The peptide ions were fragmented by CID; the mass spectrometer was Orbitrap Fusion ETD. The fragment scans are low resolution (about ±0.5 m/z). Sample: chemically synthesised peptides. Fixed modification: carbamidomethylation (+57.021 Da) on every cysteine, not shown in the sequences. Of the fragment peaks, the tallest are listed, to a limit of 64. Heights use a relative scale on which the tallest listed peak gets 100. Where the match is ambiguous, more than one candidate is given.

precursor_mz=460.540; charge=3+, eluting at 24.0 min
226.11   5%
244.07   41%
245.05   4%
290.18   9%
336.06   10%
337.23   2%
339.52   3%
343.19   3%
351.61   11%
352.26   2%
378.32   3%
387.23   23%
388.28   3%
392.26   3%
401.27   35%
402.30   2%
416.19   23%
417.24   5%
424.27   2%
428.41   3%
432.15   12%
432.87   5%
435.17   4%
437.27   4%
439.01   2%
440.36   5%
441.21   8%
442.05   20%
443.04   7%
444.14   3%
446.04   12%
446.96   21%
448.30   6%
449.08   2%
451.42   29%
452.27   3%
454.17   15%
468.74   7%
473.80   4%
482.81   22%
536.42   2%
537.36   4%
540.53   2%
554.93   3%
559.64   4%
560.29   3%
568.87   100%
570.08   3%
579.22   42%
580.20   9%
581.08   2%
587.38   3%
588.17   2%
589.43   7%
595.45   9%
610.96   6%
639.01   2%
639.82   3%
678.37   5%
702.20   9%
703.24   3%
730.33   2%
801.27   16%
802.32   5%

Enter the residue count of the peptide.
Number of residues: 12.

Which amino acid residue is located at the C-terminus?
The residue is lysine (K).

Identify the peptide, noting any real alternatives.
AAHCFDVYGDPK
Estimated confidence: 99%

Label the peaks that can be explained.
226.11 y2-18
244.07 y2
290.18 y5(2+)
351.61 b6(2+)
401.27 b7(2+)
416.19 y4
417.24 y4 isotope
482.81 b8(2+)
568.87 b10(2+)
579.22 y5
580.20 y5 isotope
678.37 y6
702.20 b6
703.24 b6 isotope
801.27 b7
802.32 b7 isotope

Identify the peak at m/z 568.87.
The identity of the m/z 568.87 peak is b10(2+): the first 10 residues (AAHCFDVYGD), charge 2+.

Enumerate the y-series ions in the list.
y2, y4, y5 and y6.

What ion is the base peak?
Peak at m/z 568.87, assigned b10(2+): the first 10 residues (AAHCFDVYGD), charge 2+.